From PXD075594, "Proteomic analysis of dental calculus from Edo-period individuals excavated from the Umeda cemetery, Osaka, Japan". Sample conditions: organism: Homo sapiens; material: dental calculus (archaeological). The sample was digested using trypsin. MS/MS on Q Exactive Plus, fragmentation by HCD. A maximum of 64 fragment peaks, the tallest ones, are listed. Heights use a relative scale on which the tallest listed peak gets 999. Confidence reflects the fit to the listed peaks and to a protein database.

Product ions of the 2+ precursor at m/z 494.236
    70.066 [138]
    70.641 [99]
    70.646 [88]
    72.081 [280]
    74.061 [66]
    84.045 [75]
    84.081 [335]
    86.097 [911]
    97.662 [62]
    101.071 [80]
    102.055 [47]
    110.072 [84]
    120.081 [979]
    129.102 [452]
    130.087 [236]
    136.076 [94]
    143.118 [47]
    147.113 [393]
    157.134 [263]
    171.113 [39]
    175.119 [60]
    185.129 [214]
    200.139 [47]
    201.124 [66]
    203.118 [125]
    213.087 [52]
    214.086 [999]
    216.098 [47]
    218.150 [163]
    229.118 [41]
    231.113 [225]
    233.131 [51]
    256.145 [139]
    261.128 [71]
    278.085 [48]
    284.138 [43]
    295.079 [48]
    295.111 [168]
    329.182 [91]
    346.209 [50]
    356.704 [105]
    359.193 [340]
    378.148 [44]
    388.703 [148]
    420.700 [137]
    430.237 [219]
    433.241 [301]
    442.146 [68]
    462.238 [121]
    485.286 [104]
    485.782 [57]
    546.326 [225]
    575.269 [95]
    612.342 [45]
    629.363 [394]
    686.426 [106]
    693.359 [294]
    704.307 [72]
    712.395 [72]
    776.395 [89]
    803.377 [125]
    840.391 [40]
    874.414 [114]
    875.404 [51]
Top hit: FM[Oxidation]M[Oxidation]LSQAK
Probability: 99%
Matched intensity: 56%
Bonds covered: 7 of 7
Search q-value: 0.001
Observed mass: 986.457 Da
Residues whose order the peaks leave open: none
Ions assigned:
- Imm-F, 120.081
- Imm-L/I, 86.097
- y1-H2O, 129.102
- y6-CH4SO, 629.363
- y1, 147.113
- Imm-K-NH3, 84.081
- y4, 433.241
- y6, 693.359
- y1-NH3, 130.087
- y5, 546.326
- b2-CH4SO, 231.113
- b2, 295.111
- y2, 218.150
- y7-CH4SO++, 388.703
- y7++, 420.700
- precursor-CH4SO++, 462.238
- y3-NH3, 329.182
- y7-CH4SO, 776.395
- Imm-Q, 101.071
- Imm-Q-NH3, 84.045
- b3, 442.146
- y2-NH3, 201.124
- y3, 346.209
- y2-H2O, 200.139
- b3-CH4SO, 378.148
- y7, 840.391